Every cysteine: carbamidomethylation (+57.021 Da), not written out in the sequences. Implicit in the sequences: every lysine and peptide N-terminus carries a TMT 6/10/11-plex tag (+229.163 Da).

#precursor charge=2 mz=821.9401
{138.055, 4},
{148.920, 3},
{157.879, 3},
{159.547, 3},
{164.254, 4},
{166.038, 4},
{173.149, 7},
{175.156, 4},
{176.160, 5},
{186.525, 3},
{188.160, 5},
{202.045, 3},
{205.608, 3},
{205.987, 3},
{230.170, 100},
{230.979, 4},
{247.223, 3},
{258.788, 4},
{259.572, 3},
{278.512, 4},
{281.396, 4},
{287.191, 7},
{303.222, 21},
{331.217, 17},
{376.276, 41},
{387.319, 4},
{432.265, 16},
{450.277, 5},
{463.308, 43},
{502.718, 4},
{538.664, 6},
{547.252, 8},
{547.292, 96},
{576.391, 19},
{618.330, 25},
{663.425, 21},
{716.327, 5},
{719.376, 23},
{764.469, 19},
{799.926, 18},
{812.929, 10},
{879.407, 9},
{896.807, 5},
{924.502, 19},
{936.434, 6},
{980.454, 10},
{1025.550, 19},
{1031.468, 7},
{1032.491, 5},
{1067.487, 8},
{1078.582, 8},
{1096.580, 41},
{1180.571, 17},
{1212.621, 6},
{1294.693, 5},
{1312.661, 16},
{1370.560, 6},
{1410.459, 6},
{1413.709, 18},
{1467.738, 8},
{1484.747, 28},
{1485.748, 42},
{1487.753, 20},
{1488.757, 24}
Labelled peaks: 376.276 y1 | 463.308 y2 | 576.391 y3 | 663.425 y4 | 764.469 y5 | 924.502 y6 | 1025.550 y7 | 1096.580 y8 | 1312.661 y10 | 331.217 b1 | 432.265 b2 | 547.292 b3 | 618.330 b4 | 719.376 b5 | 879.407 b6 | 980.454 b7 | 1067.487 b8 | 1180.571 b9 | 1078.582 y8-H2O | 303.222 a1 | 812.929 precursor-H2O(2+) | 230.170 whole tag
What it could be:
1. TTDATCTSLSK 0.99
Modified residues: only the fixed ones
Elemental formula: C62[13C]8H121N15[15N]2O25S
Calculated mass: 1641.8649 Da
Precursor mass error: +0.4 ppm
Bonds covered: 10 of 10
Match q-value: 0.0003
Observed mass: 1641.866 Da
Order not fixed by the main ion series: none

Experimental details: The origin of the sample is Homo sapiens. Recorded for this sample: material: lung tissue; clinical group: never-smoker lung adenocarcinoma without EGFR or ALK alteration; extract: tryptic peptides, high-pH reversed-phase fraction, global proteome; fraction: 14. The digesting enzyme was trypsin. Instrument used: Q Exactive. Fragmentation used: HCD.